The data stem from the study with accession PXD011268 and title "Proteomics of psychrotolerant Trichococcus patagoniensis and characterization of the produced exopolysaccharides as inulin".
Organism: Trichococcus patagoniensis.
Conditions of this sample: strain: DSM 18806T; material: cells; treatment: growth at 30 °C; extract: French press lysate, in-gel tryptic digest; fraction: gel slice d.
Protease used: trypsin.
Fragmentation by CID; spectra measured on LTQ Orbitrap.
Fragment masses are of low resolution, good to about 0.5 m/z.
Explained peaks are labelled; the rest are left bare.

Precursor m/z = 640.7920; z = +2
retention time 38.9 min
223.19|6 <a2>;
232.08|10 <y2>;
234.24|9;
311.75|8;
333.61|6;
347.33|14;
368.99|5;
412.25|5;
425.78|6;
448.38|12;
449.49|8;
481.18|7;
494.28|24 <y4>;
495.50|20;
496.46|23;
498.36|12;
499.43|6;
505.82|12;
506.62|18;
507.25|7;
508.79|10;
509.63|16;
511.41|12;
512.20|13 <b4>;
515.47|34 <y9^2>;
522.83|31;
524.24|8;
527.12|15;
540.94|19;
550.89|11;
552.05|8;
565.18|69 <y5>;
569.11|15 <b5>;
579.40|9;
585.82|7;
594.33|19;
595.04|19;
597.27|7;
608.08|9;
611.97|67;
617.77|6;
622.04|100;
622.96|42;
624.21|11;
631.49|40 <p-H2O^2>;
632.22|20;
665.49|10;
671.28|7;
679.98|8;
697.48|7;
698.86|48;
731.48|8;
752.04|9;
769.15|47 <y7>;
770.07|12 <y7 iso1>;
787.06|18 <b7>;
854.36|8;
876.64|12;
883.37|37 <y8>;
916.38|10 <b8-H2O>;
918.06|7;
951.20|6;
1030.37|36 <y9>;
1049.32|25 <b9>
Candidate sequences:
1. YSFNGFAFDGR (almost certain)
Calculated mass: 1279.5622 Da; Bonds covered: 7 of 10; Source protein: site-specific DNA-methyltransferase (adenine-specific) (C8U37_11466, A0A2T5IHK9); Protein positions: 765-775; Order not shown by the fragments: Y1-S2, F8-D9, G10-R11